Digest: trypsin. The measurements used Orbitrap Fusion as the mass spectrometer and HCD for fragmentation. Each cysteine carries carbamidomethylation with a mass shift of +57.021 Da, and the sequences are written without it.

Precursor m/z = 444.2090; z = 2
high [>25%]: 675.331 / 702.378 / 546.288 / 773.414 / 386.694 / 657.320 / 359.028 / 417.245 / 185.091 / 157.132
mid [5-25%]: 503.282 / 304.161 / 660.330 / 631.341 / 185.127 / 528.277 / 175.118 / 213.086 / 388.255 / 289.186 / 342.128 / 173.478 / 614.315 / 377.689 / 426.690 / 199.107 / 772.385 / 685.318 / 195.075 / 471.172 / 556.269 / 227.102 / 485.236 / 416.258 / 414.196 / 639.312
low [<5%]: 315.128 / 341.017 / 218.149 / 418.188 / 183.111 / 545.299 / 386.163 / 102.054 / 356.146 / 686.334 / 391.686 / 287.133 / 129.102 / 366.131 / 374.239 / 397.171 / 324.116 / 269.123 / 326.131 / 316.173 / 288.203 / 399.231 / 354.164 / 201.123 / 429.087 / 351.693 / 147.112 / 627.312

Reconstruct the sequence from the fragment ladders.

Precursor: m/z 444.2090; charge: 2+; neutral mass: 886.403 Da.

y-ion ladder, read starting at the C-terminus, from H2O plus a proton (19.018):
y1 175.118: +156.100 = R
y2 304.161: +129.043 = E
y3 417.245: +113.084 = L/I
y4 546.288: +129.043 = E
y5 675.331: +129.043 = E
y6 772.385: +97.054 = P
Taking the last y ion from MH+ leaves 115.03 = D

The b series goes from the N-terminus, and its starting value is a proton (1.007):
b2 213.086: +212.079 = a gap that could be D + P
b3 342.128: +129.042 = E
b4 471.172: +129.044 = E
Spacing between the final b ion and MH+ minus water: 398.23 = an open gap

So the match is DPEEIER, and its mass works out to 886.403 Da. The masses do not tell L from I, so that choice is not read from the ladders.

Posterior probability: 99%
Matched peaks: {"y1": 175.118, "y2": 304.161, "y3": 417.245, "y4": 546.288, "y5": 675.331, "y6": 772.385, "y6^2+": 386.694, "b2": 213.086, "b3": 342.128, "b4": 471.172, "y2-NH3": 287.133, "y3-H2O": 399.231, "y4-H2O": 528.277, "y5-H2O": 657.320, "y6-H2O^2+": 377.689, "b2-H2O": 195.075, "b3-H2O": 324.116, "a2": 185.091, "int. PE-CO": 199.107, "int. PE": 227.102, "int. PEE": 356.146, "imm. E": 102.054}